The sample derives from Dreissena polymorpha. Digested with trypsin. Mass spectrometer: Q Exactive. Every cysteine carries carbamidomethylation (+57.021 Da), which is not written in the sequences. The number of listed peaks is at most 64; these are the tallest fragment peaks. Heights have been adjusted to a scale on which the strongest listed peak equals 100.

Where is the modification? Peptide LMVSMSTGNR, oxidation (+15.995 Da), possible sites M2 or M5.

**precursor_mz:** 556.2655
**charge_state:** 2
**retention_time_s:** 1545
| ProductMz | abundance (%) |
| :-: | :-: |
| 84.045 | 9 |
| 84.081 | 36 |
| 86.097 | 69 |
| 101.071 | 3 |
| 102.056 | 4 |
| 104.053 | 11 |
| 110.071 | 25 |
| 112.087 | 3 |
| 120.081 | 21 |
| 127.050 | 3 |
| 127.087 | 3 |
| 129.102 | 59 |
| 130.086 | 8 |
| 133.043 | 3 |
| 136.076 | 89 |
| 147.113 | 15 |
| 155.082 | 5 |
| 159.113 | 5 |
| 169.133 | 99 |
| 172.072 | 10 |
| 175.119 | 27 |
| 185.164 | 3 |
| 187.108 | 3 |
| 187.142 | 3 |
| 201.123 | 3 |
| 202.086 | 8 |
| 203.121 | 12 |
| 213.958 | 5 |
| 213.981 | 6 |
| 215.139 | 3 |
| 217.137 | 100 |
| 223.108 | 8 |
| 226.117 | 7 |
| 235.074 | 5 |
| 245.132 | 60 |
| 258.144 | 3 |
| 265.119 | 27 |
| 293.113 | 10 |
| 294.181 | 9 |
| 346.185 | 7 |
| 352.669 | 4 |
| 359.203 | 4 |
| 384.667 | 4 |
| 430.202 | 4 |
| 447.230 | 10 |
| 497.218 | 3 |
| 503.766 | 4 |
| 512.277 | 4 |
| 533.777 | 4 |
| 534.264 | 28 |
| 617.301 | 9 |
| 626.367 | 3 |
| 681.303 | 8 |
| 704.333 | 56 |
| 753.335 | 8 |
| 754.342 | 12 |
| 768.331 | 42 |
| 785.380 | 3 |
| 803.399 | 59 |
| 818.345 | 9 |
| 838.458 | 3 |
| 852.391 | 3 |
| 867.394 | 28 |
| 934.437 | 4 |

M5 is the site: LMVSM(ox)STGNR. M5, not M2, is consistent with b2 at 245.132, y7 at 768.331 and y8 at 867.394.

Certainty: 99%
Interpreted peaks:
immonium L/I: 86.10
immonium M: 104.05
immonium R-NH3: 112.09
y1: 175.12
a2: 217.14
b2: 245.13
y3: 346.19
y7-CH4SO++: 352.67
y7++: 384.67
y4-NH3: 430.20
y4: 447.23
y5: 534.26
y6-CH4SO: 617.30
y6: 681.30
y7-CH4SO: 704.33
y7: 768.33
y8-CH4SO: 803.40
y8: 867.39
y9-CH4SO: 934.44